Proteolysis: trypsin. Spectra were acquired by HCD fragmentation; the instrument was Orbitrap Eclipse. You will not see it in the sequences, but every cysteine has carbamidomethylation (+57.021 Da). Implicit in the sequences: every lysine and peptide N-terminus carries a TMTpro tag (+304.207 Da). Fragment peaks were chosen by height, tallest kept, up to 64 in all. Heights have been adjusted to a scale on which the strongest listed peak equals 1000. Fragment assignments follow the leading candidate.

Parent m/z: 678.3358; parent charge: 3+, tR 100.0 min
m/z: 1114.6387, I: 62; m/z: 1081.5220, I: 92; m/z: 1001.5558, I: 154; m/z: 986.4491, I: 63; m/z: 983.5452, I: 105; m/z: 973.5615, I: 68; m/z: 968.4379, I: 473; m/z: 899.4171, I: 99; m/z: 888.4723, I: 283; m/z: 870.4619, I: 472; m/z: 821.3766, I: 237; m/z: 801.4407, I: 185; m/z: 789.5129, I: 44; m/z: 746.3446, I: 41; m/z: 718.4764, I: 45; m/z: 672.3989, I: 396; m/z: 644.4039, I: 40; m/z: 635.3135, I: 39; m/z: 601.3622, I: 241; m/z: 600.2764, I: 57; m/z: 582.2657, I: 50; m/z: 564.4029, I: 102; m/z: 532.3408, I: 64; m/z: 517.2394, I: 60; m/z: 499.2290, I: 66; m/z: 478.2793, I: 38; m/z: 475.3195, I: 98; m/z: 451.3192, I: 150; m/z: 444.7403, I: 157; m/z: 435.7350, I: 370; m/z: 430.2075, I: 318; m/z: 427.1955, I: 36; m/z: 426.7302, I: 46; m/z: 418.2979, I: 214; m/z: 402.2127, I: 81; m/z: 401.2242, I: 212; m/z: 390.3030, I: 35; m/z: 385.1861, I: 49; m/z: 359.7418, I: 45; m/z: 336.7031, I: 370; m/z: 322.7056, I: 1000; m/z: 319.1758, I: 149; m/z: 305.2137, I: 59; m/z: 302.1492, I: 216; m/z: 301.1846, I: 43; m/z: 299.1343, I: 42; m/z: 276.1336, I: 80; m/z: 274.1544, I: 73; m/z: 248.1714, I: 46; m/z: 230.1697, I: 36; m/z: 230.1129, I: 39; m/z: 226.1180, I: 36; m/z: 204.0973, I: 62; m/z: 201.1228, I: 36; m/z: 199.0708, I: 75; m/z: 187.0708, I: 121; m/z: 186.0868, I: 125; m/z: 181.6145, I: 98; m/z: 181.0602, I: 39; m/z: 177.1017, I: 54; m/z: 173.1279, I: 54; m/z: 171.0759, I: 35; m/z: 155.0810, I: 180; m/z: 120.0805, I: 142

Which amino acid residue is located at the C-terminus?
G (glycine).

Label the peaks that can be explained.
{"968.4379": "b7-H2O", "672.3989": "b5-H3PO4", "430.2075": "internal PGFQ", "888.4723": "b7-H3PO4", "601.3622": "b4-H3PO4", "821.3766": "y8", "302.1492": "internal PGF", "418.2979": "b1", "801.4407": "b6-H3PO4", "1001.5558": "b8-H3PO4", "120.0805": "imm(F)", "186.0868": "y2-H2O", "187.0708": "y2-NH3", "899.4171": "b6", "475.3195": "b2", "1081.5220": "b8-H2O", "532.3408": "b3", "986.4491": "b7", "1114.6387": "b9-H3PO4", "204.0973": "y2", "517.2394": "internal PGFQS", "305.2137": "tag ion", "390.3030": "a1"}

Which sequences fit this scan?
  LGGS[Phospho]AESLIPGFQSTQG: 0.99

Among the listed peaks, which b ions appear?
b1, b2, b3, b6 and b7.

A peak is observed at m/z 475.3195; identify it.
m/z 475.3195 represents b2, namely the first 2 residues (LG), charge 1+.

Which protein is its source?
AP2-associated protein kinase 1 (AAK1, Q2M2I8), residues 728 to 744.